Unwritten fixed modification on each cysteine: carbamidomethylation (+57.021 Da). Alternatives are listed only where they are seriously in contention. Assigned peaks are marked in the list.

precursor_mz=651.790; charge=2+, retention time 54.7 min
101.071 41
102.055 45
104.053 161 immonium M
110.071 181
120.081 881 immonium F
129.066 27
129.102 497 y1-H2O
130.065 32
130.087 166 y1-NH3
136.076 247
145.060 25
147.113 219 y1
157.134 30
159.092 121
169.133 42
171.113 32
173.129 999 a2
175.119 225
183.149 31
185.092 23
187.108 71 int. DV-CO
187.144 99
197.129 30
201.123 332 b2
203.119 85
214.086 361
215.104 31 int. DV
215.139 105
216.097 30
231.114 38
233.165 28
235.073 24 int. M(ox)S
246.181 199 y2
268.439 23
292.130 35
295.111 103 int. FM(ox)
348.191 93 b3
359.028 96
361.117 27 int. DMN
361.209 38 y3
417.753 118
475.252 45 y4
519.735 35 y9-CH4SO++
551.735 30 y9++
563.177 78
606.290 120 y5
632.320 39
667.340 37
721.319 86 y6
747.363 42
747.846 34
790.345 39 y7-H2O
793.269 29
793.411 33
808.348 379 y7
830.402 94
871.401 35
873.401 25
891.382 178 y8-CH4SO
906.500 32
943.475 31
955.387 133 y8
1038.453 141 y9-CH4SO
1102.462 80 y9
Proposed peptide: SLFM(ox)SDMNDVK
Confidence in the match: 99%
Mods: oxidation on M4 | Matched intensity: 66% | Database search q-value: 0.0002 | Neutral mass: 1301.565 Da | Residues whose order the peaks leave open: S1-L2

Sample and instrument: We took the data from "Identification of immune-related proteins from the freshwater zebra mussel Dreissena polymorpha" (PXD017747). Derived from Dreissena polymorpha. Protein cleavage by trypsin. These spectra were measured on Q Exactive HF.